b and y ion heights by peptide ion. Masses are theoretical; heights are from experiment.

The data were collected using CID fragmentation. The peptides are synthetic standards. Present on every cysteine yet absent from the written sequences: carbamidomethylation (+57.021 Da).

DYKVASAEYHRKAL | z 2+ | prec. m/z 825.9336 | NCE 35
279.098  1.1 "b2"
331.234  2.0 "y3"
368.187  0.8 "b7^2+"
407.193  3.8 "b3"
432.709  0.2 "b8^2+"
458.754  0.9 "y7^2+"
487.335  13.6 "y4"
494.272  3.5 "y8^2+"
506.261  19.0 "b4"
514.240  1.1 "b9^2+"
537.788  1.3 "y9^2+"
577.298  11.5 "b5"
622.841  13.1 "y11^2+"
624.394  19.3 "y5"
660.820  4.4 "b11^2+"
664.330  7.6 "b6"
686.888  24.4 "y12^2+"
724.868  37.4 "b12^2+"
735.367  4.4 "b7"
760.386  48.6 "b13^2+"
768.420  100.0 "y13^2+"
787.457  26.0 "y6"

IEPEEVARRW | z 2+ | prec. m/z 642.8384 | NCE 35
205.097  1.8 "y1"
243.134  2.7 "b2"
340.187  0.6 "b3"
344.206  4.3 "y5^2+"
361.198  3.2 "y2"
408.727  14.0 "y6^2+"
469.229  1.5 "b4"
473.249  2.5 "y7^2+"
517.299  1.7 "y3"
521.775  100.0 "y8^2+"
540.793  12.1 "b9^2+"
586.296  4.3 "y9^2+"
588.336  1.0 "y4"
598.272  3.6 "b5"
687.405  2.5 "y5"
697.340  1.2 "b6"
768.377  0.5 "b7"
816.448  0.9 "y6"
924.479  1.7 "b8"
945.490  0.5 "y7"
1042.543  2.4 "y8"
1080.580  2.0 "b9"
1171.585  0.2 "y9"

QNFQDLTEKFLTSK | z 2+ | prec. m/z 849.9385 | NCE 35
243.109  2.9 "b2"
335.193  39.9 "y3"
390.177  13.8 "b3"
426.745  0.3 "y7^2+"
448.277  25.3 "y4"
477.269  0.6 "y8^2+"
518.236  10.6 "b4"
533.811  10.3 "y9^2+"
552.770  3.8 "b9^2+"
591.324  3.7 "y10^2+"
595.345  56.7 "y5"
626.304  4.1 "b10^2+"
633.263  20.4 "b5"
655.354  13.7 "y11^2+"
682.846  5.2 "b11^2+"
723.440  68.3 "y6"
728.888  43.4 "y12^2+"
733.370  12.3 "b12^2+"
746.347  12.5 "b6"
852.483  2.4 "y7"
953.530  62.2 "y8"
976.437  12.2 "b8"
1066.614  100.0 "y9"
1104.532  8.6 "b9"
1181.641  49.5 "y10"
1251.600  6.2 "b10"
1309.700  18.6 "y11"
1364.684  12.1 "b11"
1456.768  23.6 "y12"
1465.732  16.2 "b12"
1552.764  3.8 "b13"
1570.811  3.6 "y13"

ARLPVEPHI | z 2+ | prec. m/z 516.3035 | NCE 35
228.146  2.8 "b2"
248.132  0.1 "y4^2+"
269.161  9.1 "y2"
269.179  9.1 "b5^2+"
333.700  0.6 "b6^2+"
341.230  2.6 "b3"
346.192  0.8 "y6^2+"
366.214  60.6 "y3"
382.227  2.4 "b7^2+"
438.282  1.4 "b4"
450.756  83.6 "b8^2+"
480.785  0.8 "y8^2+"
495.256  2.7 "y4"
537.351  5.9 "b5"
594.325  0.2 "y5"
666.393  100.0 "b6"
691.377  2.9 "y6"
763.446  8.1 "b7"
804.461  2.9 "y7"
900.505  2.1 "b8"

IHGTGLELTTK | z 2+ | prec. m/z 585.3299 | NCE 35
248.160  1.3 "y2"
251.150  37.1 "b2"
290.166  0.5 "b6^2+"
296.171  0.3 "y5^2+"
308.172  4.3 "b3"
349.208  2.4 "y3"
354.687  0.1 "b7^2+"
381.224  0.1 "y7^2+"
409.219  2.2 "b4"
411.229  0.2 "b8^2+"
431.748  0.1 "y8^2+"
460.258  0.1 "y9^2+"
461.753  0.1 "b9^2+"
462.292  5.0 "y4"
466.241  1.0 "b5"
512.277  0.2 "b10^2+"
528.788  70.9 "y10^2+"
579.325  1.3 "b6"
591.335  0.9 "y5"
704.419  1.5 "y6"
708.367  4.3 "b7"
761.440  6.8 "y7"
821.452  2.4 "b8"
862.488  7.5 "y8"
919.509  100.0 "y9"
922.499  2.4 "b9"
1023.547  1.4 "b10"
1056.568  0.5 "y10"

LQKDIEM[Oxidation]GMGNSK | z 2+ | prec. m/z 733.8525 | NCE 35
234.145  3.9 "y2"
242.150  11.9 "b2"
297.139  0.3 "y6^2+"
348.188  4.2 "y3"
364.203  1.5 "b6^2+"
370.245  11.8 "b3"
405.209  13.9 "y4"
435.178  1.6 "y8^2+"
437.721  0.8 "b7^2+"
466.231  13.0 "b8^2+"
485.272  23.1 "b4"
491.720  0.8 "y9^2+"
536.250  10.5 "y5"
549.234  1.7 "y10^2+"
560.262  2.1 "b10^2+"
593.271  21.6 "y6"
598.356  22.7 "b5"
613.281  100.0 "y11^2+"
617.284  6.8 "b11^2+"
677.310  27.7 "y12^2+"
727.398  19.9 "b6"
740.307  7.4 "y7"
869.349  27.8 "y8"
874.434  12.6 "b7"
931.455  2.8 "b8"
982.433  25.6 "y9"
1062.496  12.8 "b9"
1097.460  64.5 "y10"
1119.517  3.0 "b10"
1225.555  34.7 "y11"
1233.560  10.1 "b11"
1320.592  8.8 "b12"
1353.614  1.2 "y12"